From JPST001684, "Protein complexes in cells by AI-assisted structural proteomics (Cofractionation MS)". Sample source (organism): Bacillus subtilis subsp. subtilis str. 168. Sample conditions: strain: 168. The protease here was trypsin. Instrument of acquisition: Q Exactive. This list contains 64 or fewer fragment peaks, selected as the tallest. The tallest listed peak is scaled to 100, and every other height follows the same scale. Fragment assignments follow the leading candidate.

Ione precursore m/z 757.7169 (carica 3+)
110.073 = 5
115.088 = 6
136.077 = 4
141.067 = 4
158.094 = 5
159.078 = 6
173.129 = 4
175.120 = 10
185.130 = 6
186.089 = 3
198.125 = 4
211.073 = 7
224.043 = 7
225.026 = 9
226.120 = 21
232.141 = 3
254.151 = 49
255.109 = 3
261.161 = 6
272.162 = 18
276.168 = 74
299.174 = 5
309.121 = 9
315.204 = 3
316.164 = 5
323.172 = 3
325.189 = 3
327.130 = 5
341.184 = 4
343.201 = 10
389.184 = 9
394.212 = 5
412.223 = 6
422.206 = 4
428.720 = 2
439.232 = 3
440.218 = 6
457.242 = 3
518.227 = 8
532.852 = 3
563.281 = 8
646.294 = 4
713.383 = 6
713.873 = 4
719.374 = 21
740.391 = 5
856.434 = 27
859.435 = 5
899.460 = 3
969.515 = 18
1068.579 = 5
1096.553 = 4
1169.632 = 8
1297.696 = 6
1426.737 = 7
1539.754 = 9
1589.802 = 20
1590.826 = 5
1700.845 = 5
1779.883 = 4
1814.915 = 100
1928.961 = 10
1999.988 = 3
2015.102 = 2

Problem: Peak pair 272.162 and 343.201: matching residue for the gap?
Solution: For a gap of 71.039, the match is alanine (A), with residue mass 71.037.

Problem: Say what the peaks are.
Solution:
175.120  y1+
276.168  y2+
563.281  y5+
719.374  y7+
856.434  y8+
428.720  y8++
969.515  y9+
1068.579  y10+
1169.632  y11+
1297.696  y12+
1426.737  y13+
713.873  y13++
1589.802  y14+
859.435  y15++
1814.915  y16+
1928.961  y17+
1999.988  y18+
159.078  b2+
272.162  b3+
343.201  b4+
457.242  b5+
158.094  y1-NH3+
1700.845  y15-NH3+
141.067  b2-H2O+
254.151  b3-H2O+
325.189  b4-H2O+
439.232  b5-H2O+
440.218  b5-NH3+
315.204  a4+
185.130  internal LA
186.089  internal AN
198.125  internal PQ-CO
226.120  internal PQ
299.174  internal LAN
389.184  internal PQY
518.227  internal PQYE
110.073  H immonium
136.077  Y immonium

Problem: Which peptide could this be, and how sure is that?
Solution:
1. GTLANPQYEQTVIHGVATDTR (confident)

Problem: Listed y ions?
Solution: y1, y2, y5, y7, y8, y9, y10, y11, y12, y13, y14, y15, y16, y17 and y18.